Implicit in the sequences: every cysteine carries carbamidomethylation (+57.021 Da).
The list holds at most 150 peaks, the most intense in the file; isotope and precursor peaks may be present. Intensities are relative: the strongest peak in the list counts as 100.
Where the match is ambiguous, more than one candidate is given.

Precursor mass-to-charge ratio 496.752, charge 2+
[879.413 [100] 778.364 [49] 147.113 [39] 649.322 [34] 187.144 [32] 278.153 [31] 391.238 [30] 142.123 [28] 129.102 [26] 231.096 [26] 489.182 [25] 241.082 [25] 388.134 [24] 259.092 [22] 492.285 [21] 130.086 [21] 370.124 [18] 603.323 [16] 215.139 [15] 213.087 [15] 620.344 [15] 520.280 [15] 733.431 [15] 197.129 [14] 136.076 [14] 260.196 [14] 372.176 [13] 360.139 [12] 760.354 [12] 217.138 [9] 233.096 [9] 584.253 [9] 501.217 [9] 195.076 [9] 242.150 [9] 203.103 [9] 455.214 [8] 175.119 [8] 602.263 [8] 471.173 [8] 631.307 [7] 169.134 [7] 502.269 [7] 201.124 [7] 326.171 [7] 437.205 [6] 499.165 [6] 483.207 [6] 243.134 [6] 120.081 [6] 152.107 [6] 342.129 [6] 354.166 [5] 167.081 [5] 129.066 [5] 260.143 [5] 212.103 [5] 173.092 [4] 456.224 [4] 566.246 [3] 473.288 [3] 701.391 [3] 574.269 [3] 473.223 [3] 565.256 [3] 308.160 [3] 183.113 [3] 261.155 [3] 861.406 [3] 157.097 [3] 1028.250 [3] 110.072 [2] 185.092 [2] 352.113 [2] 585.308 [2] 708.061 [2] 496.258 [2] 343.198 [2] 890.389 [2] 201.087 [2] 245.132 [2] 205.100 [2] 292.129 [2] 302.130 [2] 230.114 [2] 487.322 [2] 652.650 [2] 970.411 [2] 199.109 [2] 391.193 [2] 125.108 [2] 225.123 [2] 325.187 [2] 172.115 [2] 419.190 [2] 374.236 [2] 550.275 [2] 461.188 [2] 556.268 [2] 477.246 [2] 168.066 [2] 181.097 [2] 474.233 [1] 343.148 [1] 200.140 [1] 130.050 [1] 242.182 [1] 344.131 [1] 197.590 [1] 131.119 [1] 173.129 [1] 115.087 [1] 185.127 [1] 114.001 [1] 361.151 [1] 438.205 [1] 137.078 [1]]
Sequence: ITEEELMK
Chance of being right: 99%
Mods: none | Elemental formula: C42H73N9O16S | Calculated mass: 991.4896 Da | Explained intensity: 68% | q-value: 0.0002 | From protein: Omega-conotoxin-like protein 1 (H9KQJ7) | Neutral mass: 991.489 Da | Order not shown by the fragments: none
Identified fragments:
- y1, 147.113
- y2, 278.153
- y3, 391.238
- y4, 520.280
- y5, 649.322
- y6, 778.364
- y7, 879.413
- b2, 215.139
- b4, 473.223
- b5, 602.263
- y1-H2O, 129.102
- y1-NH3, 130.086
- y2-H2O, 260.143
- y4-H2O, 502.269
- y5-H2O, 631.307
- y6-H2O, 760.354
- y7-H2O, 861.406
- b2-H2O, 197.129
- b3-H2O, 326.171
- b4-H2O, 455.214
- b5-H2O, 584.253
- a2, 187.144
- a5, 574.269
- int(TE-CO), 203.103
- int(TE-H2O), 213.087
- int(LM-CO), 217.138
- int(EL-H2O), 225.123
- int(TE), 231.096
- int(EE-H2O), 241.082
- int(EL), 243.134
- int(LM), 245.132
- int(EE), 259.092
- int(TEE-H2O), 342.129
- int(EEL-H2O), 354.166
- int(TEE), 360.139
- int(EEE-H2O), 370.124
- int(EEL), 372.176
- int(EEE), 388.134
- int(TEEE), 489.182
- int(EEEL), 501.217

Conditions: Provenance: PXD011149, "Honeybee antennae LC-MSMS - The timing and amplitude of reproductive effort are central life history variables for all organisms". The origin of the sample is Apis mellifera. Digestion was done with trypsin. Measured on Q Exactive.